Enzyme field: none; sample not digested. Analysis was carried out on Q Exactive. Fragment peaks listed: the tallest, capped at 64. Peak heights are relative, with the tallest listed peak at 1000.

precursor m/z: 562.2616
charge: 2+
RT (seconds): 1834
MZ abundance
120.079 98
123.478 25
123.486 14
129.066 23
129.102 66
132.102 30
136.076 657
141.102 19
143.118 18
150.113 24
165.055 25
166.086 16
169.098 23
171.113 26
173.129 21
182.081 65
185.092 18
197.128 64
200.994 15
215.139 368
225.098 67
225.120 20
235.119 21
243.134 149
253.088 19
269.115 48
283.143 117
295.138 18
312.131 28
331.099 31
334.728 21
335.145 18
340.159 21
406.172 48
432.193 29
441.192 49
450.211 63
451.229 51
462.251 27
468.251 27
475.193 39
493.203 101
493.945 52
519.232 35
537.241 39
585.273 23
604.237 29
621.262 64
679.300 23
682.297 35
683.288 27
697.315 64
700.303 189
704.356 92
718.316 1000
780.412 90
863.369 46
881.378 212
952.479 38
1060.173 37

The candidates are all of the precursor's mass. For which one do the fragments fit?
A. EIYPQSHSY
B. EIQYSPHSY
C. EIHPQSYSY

Candidate A, EIYPQSHSY. Totals of matched b and y ions: 9 for A, 6 for B and 5 for C.

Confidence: near certain, 99%
Fragment assignments:
| m/z | ion |
|---|---|
| 182.081 | y1 |
| 269.115 | y2 |
| 406.172 | y3 |
| 493.203 | y4 |
| 621.262 | y5 |
| 718.316 | y6 |
| 881.378 | y7 |
| 441.192 | y7^2 |
| 243.134 | b2 |
| 475.193 | y4-18 |
| 604.237 | y5-17 |
| 700.303 | y6-18 |
| 863.369 | y7-18 |
| 225.120 | b2-18 |
| 215.139 | a2 |
| 225.098 | internal-SH |
| 312.131 | internal-SHS |
| 450.211 | internal-PQSH |
| 537.241 | internal-PQSHS |
| 136.076 | imm. Y |